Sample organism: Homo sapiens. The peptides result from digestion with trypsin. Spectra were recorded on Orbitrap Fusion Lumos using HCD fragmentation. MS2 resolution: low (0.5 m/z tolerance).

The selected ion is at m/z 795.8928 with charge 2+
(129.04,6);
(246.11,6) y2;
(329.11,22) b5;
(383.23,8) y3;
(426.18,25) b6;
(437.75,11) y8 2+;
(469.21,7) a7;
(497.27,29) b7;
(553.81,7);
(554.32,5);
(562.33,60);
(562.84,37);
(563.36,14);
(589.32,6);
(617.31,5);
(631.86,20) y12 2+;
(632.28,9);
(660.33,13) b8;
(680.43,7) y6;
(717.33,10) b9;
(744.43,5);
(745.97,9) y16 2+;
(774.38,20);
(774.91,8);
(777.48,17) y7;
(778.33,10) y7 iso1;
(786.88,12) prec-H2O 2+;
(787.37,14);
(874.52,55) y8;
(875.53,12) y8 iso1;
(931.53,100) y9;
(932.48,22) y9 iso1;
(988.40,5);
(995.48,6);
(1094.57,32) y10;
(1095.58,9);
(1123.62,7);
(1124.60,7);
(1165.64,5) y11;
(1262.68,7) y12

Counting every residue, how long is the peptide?
Length: 17 residues.

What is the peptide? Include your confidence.
[Carbamyl]-GGGGGPAYGPPPSLHAR
Certainty: 85%
Alternative assignments: another sequence or form (15%)

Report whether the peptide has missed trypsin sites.
Zero missed sites.

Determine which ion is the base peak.
Ion y9 is the peak at m/z 931.53: the last 9 residues (GPPPSLHAR), charge 1+.

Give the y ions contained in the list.
y2, y3, y6, y7, y8, y9, y10, y11, y12 and y16.